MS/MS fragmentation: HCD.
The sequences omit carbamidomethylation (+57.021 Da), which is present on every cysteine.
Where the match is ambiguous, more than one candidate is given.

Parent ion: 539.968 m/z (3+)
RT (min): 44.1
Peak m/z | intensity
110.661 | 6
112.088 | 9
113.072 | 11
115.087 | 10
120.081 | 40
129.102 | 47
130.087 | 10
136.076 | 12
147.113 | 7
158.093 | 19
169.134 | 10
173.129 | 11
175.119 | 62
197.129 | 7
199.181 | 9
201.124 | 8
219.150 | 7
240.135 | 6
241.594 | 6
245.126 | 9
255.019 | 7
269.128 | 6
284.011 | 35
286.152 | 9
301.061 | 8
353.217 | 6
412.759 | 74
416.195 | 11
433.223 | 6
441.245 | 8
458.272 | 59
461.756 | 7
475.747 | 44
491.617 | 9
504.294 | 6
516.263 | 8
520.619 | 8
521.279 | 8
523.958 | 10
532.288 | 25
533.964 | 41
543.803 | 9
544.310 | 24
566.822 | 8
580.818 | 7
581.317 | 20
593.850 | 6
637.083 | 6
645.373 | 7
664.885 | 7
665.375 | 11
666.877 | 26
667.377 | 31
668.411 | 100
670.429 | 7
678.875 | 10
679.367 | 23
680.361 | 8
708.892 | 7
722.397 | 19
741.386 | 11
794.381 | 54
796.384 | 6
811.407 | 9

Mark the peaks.
668.411 y6, 412.759 y7++, 175.119 y1, 458.272 y4, 794.381 b6, 475.747 b7++, 533.964 p-H2O+++, 120.081 Imm-F, 667.377 y11++ M+1, 666.877 y11++, 532.288 b4, 679.367 b5, 158.093 y1-NH3, 722.397 b12++, 416.195 b3-NH3, 169.134 int(PV-CO), 678.875 b11++, 112.088 Imm-R-NH3, 245.126 y2-NH3, 543.803 y9++, 286.152 b2, 441.245 y4-NH3, 197.129 int(PV), 580.818 b9++, 461.756 y8-NH3++, 504.294 a4, 269.128 b2-NH3, 433.223 b3

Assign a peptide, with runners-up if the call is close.
(+42.01)-SRFVFDRPLPVSR
Confidence: 99%

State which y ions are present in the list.
y1, y4, y6, y7, y9 and y11.

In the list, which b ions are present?
b2, b3, b4, b5, b6, b7, b9, b11 and b12.

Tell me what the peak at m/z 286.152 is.
Peak at m/z 286.152, assigned b2: the first 2 residues (SR), charge 1+.